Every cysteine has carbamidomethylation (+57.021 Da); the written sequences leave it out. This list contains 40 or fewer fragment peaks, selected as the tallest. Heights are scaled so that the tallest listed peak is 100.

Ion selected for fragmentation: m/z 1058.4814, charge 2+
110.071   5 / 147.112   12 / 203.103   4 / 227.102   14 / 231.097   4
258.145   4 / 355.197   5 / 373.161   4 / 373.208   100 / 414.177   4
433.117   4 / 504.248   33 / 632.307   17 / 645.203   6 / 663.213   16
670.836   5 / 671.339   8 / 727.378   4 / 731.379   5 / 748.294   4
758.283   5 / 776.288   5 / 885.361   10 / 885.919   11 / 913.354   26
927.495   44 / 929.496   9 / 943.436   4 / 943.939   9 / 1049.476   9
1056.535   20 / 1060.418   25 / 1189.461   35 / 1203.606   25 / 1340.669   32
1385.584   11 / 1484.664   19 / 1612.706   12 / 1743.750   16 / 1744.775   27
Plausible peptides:
#1 TEDSDDIHFEPVVQMPEK | firm
Mods: none; Molecular formula: C91H138N22O34S; Error: +0.8 ppm; Share of listed intensity explained: 91%; Observed mass: 2114.948 Da; Residues whose order the peaks leave open: T1-E2, S4-D6, P11-V12, P16-E17
Assigned peaks:
110.071   5 (imm(H)) / 147.112   12 (y1) / 203.103   4 (a2) / 227.102   14 (int. EP) / 231.097   4 (b2)
258.145   4 (y2-18) / 355.197   5 (y3-18) / 373.161   4 (none) / 373.208   100 (y3) / 414.177   4 (int. HFE)
433.117   4 (int. DSDD) / 504.248   33 (y4) / 632.307   17 (y5) / 645.203   6 (b6-18) / 663.213   16 (b6)
670.836   5 (y11(2+)) / 671.339   8 (none) / 727.378   4 (y12(2+)) / 731.379   5 (y6) / 748.294   4 (a7)
758.283   5 (b7-18) / 776.288   5 (b7) / 885.361   10 (a8) / 885.919   11 (y15(2+)) / 913.354   26 (b8)
927.495   44 (y8) / 929.496   9 (none) / 943.436   4 (y16(2+)) / 943.939   9 (none) / 1049.476   9 (prec-18(2+))
1056.535   20 (y9) / 1060.418   25 (b9) / 1189.461   35 (b10) / 1203.606   25 (y10) / 1340.669   32 (y11)
1385.584   11 (b12) / 1484.664   19 (b13) / 1612.706   12 (b14) / 1743.750   16 (b15) / 1744.775   27 (none)

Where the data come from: Sample species: Homo sapiens. Digest: trypsin. Peptide fragmentation: HCD.